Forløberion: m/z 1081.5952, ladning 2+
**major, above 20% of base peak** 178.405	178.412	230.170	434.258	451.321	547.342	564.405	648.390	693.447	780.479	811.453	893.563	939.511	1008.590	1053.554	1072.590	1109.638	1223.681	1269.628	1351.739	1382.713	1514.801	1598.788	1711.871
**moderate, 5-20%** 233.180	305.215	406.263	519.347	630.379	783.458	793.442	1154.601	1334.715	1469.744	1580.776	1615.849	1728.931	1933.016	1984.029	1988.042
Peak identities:
- intact tag, 305.22
- a1, 406.26
- b1, 434.26
- y1, 451.32
- a2, 519.35
- b2, 547.34
- y2, 564.41
- b3-H2O, 630.38
- b3, 648.39
- y3, 693.45
- y4, 780.48
- a4, 783.46
- b4-H2O, 793.44
- b4, 811.45
- y5, 893.56
- b5, 939.51
- y6, 1008.59
- b6, 1053.55
- parent-H2O^2, 1072.59
- y7, 1109.64
- b7, 1154.60
- y8, 1223.68
- b8, 1269.63
- y9-NH3, 1334.72
- y9, 1351.74
- b9, 1382.71
- b10, 1469.74
- y10, 1514.80
- b11-H2O, 1580.78
- b11, 1598.79
- y11, 1615.85
- b12, 1711.87
- y12, 1728.93
Possible sequences:
1. [TMTpro]-ELTYQNTDLSEIK[TMTpro] (prob. 99%)
Chemical formula: C83[13C]14H158N18[15N]4O32; Calculated monoisotopic mass: 2161.1764 Da; Matched intensity: 87%; Cleavages seen: 12 of 12; Protein: Leucine-rich repeat flightless-interacting protein 1 (LRRFIP1, Q32MZ4); Measured neutral mass: 2161.176 Da; Order not shown by the fragments: none

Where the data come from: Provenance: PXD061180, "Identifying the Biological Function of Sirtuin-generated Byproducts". Species of origin: Homo sapiens. The digest was prepared with trypsin. Measured on Orbitrap Fusion Lumos (HCD).